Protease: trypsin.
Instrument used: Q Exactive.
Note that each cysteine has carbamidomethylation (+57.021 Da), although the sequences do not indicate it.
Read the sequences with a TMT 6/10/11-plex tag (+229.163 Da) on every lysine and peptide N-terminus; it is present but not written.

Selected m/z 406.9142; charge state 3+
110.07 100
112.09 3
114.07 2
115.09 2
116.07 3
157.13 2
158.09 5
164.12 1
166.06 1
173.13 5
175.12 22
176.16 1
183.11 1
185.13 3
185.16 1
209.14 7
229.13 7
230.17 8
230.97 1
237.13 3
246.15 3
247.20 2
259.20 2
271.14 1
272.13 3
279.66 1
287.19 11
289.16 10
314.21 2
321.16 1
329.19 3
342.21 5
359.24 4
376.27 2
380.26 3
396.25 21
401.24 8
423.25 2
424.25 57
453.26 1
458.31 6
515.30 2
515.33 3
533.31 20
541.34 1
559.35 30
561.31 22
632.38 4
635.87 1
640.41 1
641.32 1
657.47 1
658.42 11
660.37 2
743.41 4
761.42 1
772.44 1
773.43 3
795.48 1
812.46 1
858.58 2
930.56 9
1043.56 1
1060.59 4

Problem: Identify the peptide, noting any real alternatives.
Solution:
#1 GHHVTVIAR - very strong, 99%

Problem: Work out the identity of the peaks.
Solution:
imm(H)	110.07
imm(R-NH3)	112.09
IA-CO internal	157.13
y1-NH3	158.09
y1	175.12
IA internal	185.13
HV-CO internal	209.14
y2-NH3	229.13
tag ion	230.17
HV internal	237.13
y2	246.15
a1	259.20
b1	287.19
TVI internal	314.21
y3-NH3	342.21
y3	359.24
a2	396.25
prec-NH3³⁺	401.24
b2	424.25
y4	458.31
a3	533.31
y5-H2O	541.34
y5	559.35
b3	561.31
a4	632.38
y6-H2O	640.41
y6	658.42
b4	660.37
b5-H2O	743.41
b5	761.42
y7	795.48

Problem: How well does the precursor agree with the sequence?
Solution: The error is +1.0 ppm relative to the theoretical m/z of 406.9138.